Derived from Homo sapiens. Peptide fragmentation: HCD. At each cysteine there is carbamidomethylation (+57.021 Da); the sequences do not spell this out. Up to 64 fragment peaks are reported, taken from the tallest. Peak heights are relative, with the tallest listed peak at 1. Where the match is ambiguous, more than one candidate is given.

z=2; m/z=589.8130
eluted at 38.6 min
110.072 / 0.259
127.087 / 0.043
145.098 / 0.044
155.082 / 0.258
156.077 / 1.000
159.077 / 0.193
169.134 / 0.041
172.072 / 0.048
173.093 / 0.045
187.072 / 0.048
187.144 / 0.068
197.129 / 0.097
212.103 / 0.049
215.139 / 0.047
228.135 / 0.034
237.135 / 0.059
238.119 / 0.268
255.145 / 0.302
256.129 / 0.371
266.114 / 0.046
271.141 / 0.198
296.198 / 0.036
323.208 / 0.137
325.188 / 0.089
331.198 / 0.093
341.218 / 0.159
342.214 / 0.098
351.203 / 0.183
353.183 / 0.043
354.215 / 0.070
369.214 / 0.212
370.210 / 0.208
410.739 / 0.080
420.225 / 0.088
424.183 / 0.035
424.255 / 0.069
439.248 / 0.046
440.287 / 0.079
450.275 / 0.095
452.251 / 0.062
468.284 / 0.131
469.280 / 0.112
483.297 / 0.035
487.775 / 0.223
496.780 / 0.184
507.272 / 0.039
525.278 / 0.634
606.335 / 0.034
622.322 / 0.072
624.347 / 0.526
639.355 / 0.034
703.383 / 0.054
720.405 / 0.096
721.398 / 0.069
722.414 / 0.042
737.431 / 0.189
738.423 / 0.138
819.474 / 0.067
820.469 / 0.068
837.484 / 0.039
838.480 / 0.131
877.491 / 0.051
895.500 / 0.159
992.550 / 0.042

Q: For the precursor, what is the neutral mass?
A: 1177.611 Da, from (m/z − 1.00728) × 2.

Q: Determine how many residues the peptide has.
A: Length: 12 residues.

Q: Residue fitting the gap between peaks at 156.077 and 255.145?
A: The step is 99.068; valine (V) has residue mass 99.068 and matches it.

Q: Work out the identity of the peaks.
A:
y1 +H 156.077
y2 +V 255.145
y3 +V 354.215
y5 +GN 525.278
y6 +V 624.347
y7 +L 737.431
y8 +T 838.480
y9 +G 895.500
y10 +P 992.550
y10^2 496.780
b2 +DA 187.072
y2-H2O 237.135
y7-NH3 720.405
y8-H2O 820.469
y8-H2O^2 410.739
y9-H2O 877.491
y9-H2O^2 439.248
y10-H2O^2 487.775
b3-H2O 266.114
b5-H2O 424.183
a2 159.077
a3 256.129
internal-PG-CO 127.087
internal-PG 155.082
internal-GN 172.072
internal-TL-CO 187.144
internal-TL-H2O 197.129
internal-TL 215.139
internal-VGN 271.141
internal-PGTL 369.214
internal-VGNV 370.210
internal-PGTLV 468.284
imm(H) 110.072

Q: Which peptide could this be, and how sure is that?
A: DAPGTLVGNVVH, 99%

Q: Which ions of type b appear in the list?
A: b2.